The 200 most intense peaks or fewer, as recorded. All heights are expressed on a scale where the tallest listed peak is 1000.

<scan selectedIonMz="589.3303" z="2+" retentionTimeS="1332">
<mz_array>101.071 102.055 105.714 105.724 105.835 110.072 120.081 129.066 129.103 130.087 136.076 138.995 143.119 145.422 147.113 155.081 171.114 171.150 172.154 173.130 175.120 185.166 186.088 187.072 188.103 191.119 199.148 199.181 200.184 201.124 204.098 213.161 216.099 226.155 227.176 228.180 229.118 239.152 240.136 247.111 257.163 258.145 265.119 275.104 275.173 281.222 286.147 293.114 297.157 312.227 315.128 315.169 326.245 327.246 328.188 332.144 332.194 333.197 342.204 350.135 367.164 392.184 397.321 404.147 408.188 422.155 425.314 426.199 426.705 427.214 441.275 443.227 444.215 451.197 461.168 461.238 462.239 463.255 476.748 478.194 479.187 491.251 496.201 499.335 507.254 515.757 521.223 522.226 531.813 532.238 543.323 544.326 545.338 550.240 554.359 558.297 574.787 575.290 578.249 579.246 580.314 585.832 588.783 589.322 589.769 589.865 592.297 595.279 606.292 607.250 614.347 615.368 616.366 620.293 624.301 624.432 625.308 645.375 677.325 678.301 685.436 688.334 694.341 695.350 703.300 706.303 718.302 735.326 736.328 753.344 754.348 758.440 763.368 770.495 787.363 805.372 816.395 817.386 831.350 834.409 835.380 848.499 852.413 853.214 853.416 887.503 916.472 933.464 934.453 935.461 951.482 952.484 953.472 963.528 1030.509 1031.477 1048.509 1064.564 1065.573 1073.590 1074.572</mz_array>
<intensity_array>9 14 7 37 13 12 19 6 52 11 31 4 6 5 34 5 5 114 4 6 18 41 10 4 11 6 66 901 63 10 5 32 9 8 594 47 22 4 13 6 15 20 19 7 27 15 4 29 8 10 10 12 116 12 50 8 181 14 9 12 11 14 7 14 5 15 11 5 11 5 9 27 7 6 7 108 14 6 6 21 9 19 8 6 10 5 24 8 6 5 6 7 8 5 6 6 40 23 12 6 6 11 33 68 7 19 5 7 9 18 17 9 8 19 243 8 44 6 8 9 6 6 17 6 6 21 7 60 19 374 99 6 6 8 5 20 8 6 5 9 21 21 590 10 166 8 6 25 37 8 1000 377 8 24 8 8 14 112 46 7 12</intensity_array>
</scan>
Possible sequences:
* IIVVEYEGQK | confident
Modifications: none | Chemical formula: C54H88N12O17 | Mass error: +5.9 ppm | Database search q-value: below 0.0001 | Residues whose order the peaks leave open: none
Identified fragments:
m/z 101.071: Q immonium
m/z 102.055: E immonium
m/z 129.103: y1-H2O+
m/z 130.087: y1-NH3+
m/z 136.076: Y immonium
m/z 147.113: y1+
m/z 185.166: internal IV-CO
m/z 186.088: internal GQ
m/z 187.072: internal EG
m/z 199.181: a2+
m/z 200.184: a2+ iso1
m/z 201.124: internal VE-CO
m/z 213.161: internal IV
m/z 227.176: b2+
m/z 228.180: b2+ iso1
m/z 229.118: internal VE
m/z 257.163: y2-H2O+
m/z 258.145: y2-NH3+
m/z 265.119: internal EY-CO
m/z 275.104: internal EY-H2O
m/z 275.173: y2+
m/z 293.114: internal EY
m/z 312.227: internal IVV
m/z 315.128: internal EGQ
m/z 315.169: y3-NH3+
m/z 326.245: b3+
m/z 327.246: b3+ iso1
m/z 328.188: internal VVE
m/z 332.194: y3+
m/z 333.197: y3+ iso1
m/z 350.135: internal YEG
m/z 392.184: internal VEY
m/z 397.321: a4+
m/z 404.147: internal EYE-H2O
m/z 422.155: internal EYE
m/z 425.314: b4+
m/z 441.275: internal IVVE
m/z 443.227: y4-H2O+
m/z 444.215: y4-NH3+
m/z 461.238: y4+
m/z 462.239: y4+ iso1
m/z 478.194: internal YEGQ
m/z 491.251: internal VVEY
m/z 521.223: internal VEYE
m/z 522.226: internal VEYE iso1
m/z 554.359: b5+
m/z 606.292: y5-H2O+
m/z 624.301: y5+
m/z 625.308: y5+ iso1
m/z 753.344: y6+
m/z 754.348: y6+ iso1
m/z 834.409: y7-H2O+
m/z 835.380: y7-NH3+
m/z 852.413: y7+
m/z 853.416: y7+ iso1
m/z 933.464: y8-H2O+
m/z 934.453: y8-NH3+
m/z 935.461: y8-NH3+ iso1
m/z 951.482: y8+
m/z 952.484: y8+ iso1
m/z 1064.564: y9+
m/z 1065.573: y9+ iso1

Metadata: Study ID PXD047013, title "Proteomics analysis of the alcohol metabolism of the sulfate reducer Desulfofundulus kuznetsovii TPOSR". The sample was prepared from Desulfofundulus sp. TPOSR. Experimental condition: strain: TPOSR (DSM 110707); genome: GCF_011393055.1; material: cells; treatment: lactate (20 mM) as electron donor; time: mid-exponential phase. The proteins were cleaved with trypsin. Setup: Orbitrap Exploris 480, HCD.